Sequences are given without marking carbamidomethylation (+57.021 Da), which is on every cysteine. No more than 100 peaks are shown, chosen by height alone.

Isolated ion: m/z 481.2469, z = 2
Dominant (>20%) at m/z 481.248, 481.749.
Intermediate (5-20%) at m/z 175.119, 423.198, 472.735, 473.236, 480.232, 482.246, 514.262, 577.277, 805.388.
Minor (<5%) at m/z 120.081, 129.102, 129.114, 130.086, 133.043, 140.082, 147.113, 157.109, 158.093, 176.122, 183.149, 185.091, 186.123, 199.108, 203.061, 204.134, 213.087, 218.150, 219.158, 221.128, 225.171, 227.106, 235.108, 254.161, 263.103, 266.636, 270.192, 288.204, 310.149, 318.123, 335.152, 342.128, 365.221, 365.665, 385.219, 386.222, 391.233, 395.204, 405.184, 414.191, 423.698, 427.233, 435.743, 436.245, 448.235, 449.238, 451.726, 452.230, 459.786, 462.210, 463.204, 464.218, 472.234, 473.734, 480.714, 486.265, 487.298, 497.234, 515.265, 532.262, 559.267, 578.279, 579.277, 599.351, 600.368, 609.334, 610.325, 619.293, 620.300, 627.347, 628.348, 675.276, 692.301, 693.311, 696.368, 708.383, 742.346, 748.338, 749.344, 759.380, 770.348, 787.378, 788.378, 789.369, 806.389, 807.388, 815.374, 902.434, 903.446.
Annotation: 481.248 is precursor²⁺; 481.749 is precursor²⁺ iso1; 472.735 is precursor-NH3²⁺; 482.246 is precursor²⁺ iso2; 175.119 is y1; 473.236 is precursor-NH3²⁺ iso1; 805.388 is y6; 577.277 is y4; 514.262 is b4; 627.347 is b5; 385.219 is b3; 133.043 is C(cam) immonium; 318.123 is y2-NH3; 692.301 is y5; 473.734 is precursor-NH3²⁺ iso2; 158.093 is y1-NH3; 787.378 is b6; 448.235 is y3; 806.389 is y6 iso1; 157.109 is y1-H2O; 628.348 is b5 iso1; 578.279 is y4 iso1; 497.234 is b4-NH3; 788.378 is b6 iso1; 759.380 is a6; 515.265 is b4 iso1; 610.325 is b5-NH3; 386.222 is b3 iso1; 599.351 is a5; 449.238 is y3 iso1; 486.265 is a4; 807.388 is y6 iso2; 270.192 is b2; 176.122 is y1 iso1; 335.152 is y2; 770.348 is b6-NH3; 129.114 is a1; 675.276 is y5-NH3; 609.334 is b5-H2O; 559.267 is y4-H2O
Sequence: RLDEICR [very strong, 99%]
Precursor error: -1.9 ppm
Intensity explained: 78%
Bonds covered: 6 of 6
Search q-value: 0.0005
Measured neutral mass: 960.479 Da

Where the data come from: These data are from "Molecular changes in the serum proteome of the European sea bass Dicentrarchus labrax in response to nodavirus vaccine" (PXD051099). Organism: Dicentrarchus labrax. Experimental condition: material: blood serum. Proteolytic enzyme: trypsin. Spectra from Orbitrap Exploris 480.